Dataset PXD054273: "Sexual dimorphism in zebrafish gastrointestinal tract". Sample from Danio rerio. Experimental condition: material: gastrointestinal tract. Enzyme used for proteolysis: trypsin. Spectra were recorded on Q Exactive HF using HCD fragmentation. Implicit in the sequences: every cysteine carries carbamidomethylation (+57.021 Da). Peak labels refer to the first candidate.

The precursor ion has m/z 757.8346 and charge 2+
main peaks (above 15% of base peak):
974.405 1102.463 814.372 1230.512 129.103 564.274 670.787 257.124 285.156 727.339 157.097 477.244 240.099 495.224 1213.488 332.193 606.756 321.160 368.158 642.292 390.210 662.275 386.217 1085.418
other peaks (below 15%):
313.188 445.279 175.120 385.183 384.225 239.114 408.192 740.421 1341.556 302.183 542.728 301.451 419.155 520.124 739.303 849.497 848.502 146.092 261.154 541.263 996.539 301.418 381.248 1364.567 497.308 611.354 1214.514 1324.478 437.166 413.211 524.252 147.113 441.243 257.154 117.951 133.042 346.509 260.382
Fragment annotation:
m/z 129.103: a2
m/z 133.042: C(cam) immonium
m/z 157.097: b2
m/z 175.120: y1
m/z 257.124: QQ internal
m/z 285.156: b3
m/z 385.183: QQQ internal
m/z 390.210: y3
m/z 413.211: b4
m/z 477.244: y4
m/z 524.252: b5-NH3
m/z 541.263: b5
m/z 542.728: y9-H2O 2+
m/z 564.274: y5
m/z 606.756: y10-H2O 2+
m/z 670.787: y11-H2O 2+
m/z 727.339: y6
m/z 814.372: y7
m/z 974.405: y8
m/z 1085.418: y9-NH3
m/z 1102.463: y9
m/z 1213.488: y10-NH3
m/z 1230.512: y10
m/z 1341.556: y11-NH3
Ranked matches:
1) GVQQQCSYSSSQR (confidence 0.99)
Modifications: only the fixed ones
Molecular formula: C59H95N21O24S
Theoretical neutral mass: 1513.6580 Da
Mass error: -2.2 ppm
Intensity explained: 65%
Bonds covered: 10 of 12
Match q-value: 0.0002
From protein: Cathepsin S, b.1 (ctss2.1, Q502A6)
Observed mass: 1513.655 Da